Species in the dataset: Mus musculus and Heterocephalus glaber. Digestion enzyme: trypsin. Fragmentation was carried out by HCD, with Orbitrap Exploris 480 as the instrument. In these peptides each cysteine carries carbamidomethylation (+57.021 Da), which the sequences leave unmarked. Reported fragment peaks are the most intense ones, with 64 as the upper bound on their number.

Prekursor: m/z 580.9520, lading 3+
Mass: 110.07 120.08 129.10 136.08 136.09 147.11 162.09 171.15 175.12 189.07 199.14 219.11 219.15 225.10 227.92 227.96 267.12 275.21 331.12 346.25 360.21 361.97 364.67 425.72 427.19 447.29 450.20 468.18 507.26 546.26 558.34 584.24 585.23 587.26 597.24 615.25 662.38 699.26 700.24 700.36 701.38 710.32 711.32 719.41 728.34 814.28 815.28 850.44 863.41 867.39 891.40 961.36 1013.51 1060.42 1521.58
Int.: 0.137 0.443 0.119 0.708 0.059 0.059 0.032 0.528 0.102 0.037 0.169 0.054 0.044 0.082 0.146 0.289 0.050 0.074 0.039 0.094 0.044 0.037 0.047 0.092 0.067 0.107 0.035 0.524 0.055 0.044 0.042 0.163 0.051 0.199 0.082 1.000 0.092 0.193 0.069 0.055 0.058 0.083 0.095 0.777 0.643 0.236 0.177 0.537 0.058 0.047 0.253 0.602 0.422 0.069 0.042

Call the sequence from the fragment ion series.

The precursor at m/z 580.9520 with charge 3+ has a neutral mass of 1739.834 Da.

With water plus a proton (19.018) as the starting point, the y ladder from the C-terminus reads:
y1 147.11: +128.09 = K
y2 275.21: +128.10 = K
y3 346.25: +71.04 = A
y4 447.29: +101.04 = T
y6 662.38: +215.09 = maybe N + T, or Q + S; order not shown
y7 719.41: +57.03 = G
y8 850.44: +131.03 = M
y9 1013.51: +163.07 = Y
Final y -> MH+: 727.33 = an unassigned stretch

b ions read from the N-terminal end; the starting point is a proton (1.007):
b2 225.10: +224.09 = maybe H + S; order not shown
b4 468.18: +243.08 = maybe D + Q, or E + N; order not shown
b5 615.25: +147.07 = F
b6 728.34: +113.09 = L/I
b7 891.40: +163.06 = Y

That gives {224.09}{243.08}FLYMG{215.09}TAKK; these steps do not settle the rest. Read L as L or I.

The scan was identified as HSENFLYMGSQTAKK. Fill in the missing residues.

224.09: HS, 224.091 by calculation
243.08: EN, 243.086 by calculation
215.09: SQ, 215.091 by calculation
Total: 1739.830 Da calculated, 1739.834 Da from the precursor.

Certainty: almost certain, 99%
Marked peaks: 110.07 -> imm. H; 120.08 -> imm. F; 129.10 -> y1-18; 136.08 -> imm. Y; 147.11 -> y1; 189.07 -> int(MG); 225.10 -> b2; 275.21 -> y2; 331.12 -> int(SEN); 346.25 -> y3; 360.21 -> y7(2+); 364.67 -> b6(2+); 425.72 -> y8(2+); 447.29 -> y4; 468.18 -> b4; 507.26 -> y9(2+); 587.26 -> a5; 597.24 -> b5-18; 615.25 -> b5; 662.38 -> y6; 710.32 -> b6-18; 711.32 -> b6-17; 719.41 -> y7; 728.34 -> b6; 850.44 -> y8; 863.41 -> a7; 891.40 -> b7; 1013.51 -> y9